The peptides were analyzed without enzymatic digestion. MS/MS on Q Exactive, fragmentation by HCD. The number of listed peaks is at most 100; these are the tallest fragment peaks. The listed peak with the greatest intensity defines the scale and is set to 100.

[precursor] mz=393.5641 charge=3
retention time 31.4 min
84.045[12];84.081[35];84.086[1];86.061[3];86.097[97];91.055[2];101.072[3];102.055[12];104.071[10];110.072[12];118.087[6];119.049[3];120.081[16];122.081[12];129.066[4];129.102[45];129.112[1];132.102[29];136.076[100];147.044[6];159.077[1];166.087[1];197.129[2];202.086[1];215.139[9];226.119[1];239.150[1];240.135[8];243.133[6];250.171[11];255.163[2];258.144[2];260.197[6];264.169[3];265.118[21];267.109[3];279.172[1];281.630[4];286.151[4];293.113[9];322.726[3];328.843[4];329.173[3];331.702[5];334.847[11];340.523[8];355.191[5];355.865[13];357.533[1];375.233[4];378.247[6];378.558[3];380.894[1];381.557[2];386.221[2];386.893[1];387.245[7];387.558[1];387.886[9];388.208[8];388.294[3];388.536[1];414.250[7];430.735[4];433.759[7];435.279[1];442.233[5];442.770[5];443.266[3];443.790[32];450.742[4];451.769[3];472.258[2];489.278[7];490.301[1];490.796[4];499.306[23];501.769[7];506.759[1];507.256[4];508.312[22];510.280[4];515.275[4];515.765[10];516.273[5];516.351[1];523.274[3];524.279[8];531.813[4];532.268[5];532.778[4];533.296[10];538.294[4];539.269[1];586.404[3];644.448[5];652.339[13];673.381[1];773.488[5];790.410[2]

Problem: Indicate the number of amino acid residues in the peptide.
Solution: 9 amino acid residues.

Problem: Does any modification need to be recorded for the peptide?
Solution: Nope.

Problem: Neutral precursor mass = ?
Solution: In daltons, 1177.670, from (m/z − 1.00728) × 3.

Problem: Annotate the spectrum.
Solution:
imm(E-H2O): 84.05
imm(K-NH3): 84.08
imm(L/I): 86.10
imm(Q): 101.07
imm(E): 102.06
y1: 132.10
imm(Y): 136.08
internal EL-CO: 215.14
internal EK-H2O: 240.14
internal EL: 243.13
internal EK: 258.14
y2: 260.20
a2: 265.12
b2: 293.11
y5^2+: 322.73
y6-H2O^2+: 378.25
y6^2+: 387.25
p-H2O^3+: 387.56
p-NH3^3+: 387.89
y3: 388.29
y7-NH3^2+: 435.28
y7^2+: 443.79
y8-H2O^2+: 499.31
y8^2+: 508.31
y4: 516.35
y5: 644.45
y6: 773.49

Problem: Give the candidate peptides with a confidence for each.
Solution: YELEKQKKL [firm, 99%]

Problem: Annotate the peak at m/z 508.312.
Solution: For m/z 508.312, the assignment is y8^2+: the last 8 residues (ELEKQKKL), charge 2+.

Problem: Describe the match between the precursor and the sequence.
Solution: A theoretical m/z of 393.5642 puts the error at -0.2 ppm.

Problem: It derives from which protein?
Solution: Nuclear factor erythroid 2-related factor 2 (NFE2L2, Q16236), residues 46 to 54.